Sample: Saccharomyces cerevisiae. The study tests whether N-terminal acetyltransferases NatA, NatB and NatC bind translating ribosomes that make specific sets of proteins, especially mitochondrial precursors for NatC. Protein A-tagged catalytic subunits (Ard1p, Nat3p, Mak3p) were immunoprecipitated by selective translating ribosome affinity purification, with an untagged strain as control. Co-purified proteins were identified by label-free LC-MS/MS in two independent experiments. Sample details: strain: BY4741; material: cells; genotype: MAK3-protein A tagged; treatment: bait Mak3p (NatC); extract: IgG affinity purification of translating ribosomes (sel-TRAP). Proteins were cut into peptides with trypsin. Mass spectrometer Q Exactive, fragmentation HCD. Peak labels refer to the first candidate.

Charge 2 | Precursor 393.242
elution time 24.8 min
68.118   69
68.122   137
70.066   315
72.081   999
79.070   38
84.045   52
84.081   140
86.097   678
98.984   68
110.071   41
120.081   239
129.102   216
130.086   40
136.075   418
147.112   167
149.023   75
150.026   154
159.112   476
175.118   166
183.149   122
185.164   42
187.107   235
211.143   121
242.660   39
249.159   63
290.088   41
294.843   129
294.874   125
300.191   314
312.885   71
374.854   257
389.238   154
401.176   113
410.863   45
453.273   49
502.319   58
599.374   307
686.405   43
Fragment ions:
| m/z | ion |
|---|---|
| 147.112 | y1 |
| 389.238 | y3 |
| 502.319 | y4 |
| 599.374 | y5 |
| 300.191 | y5++ |
| 686.405 | y6 |
| 187.107 | b2 |
| 129.102 | y1-H2O |
| 130.086 | y1-NH3 |
| 242.660 | y4-H2O++ |
| 159.112 | a2 |
| 183.149 | internal PL-CO |
| 211.143 | internal PL |
| 453.273 | internal PLLE |
| 70.066 | imm(P) |
| 72.081 | imm(V) |
| 84.045 | imm(E-H2O) |
| 84.081 | imm(K-NH3) |
| 86.097 | imm(L/I) |
Proposed peptide: VSPLLEK
Est. probability: 0.99
Runners-up: none
Modifications: none
Theoretical neutral mass: 784.4695 Da
Intensity explained: 66%
From protein: N-terminal acetyltransferase A complex subunit NAT1 (NAT1, P12945)
Position in protein: 359-365
Species: Saccharomyces cerevisiae
Residues whose order the peaks leave open: L5-E6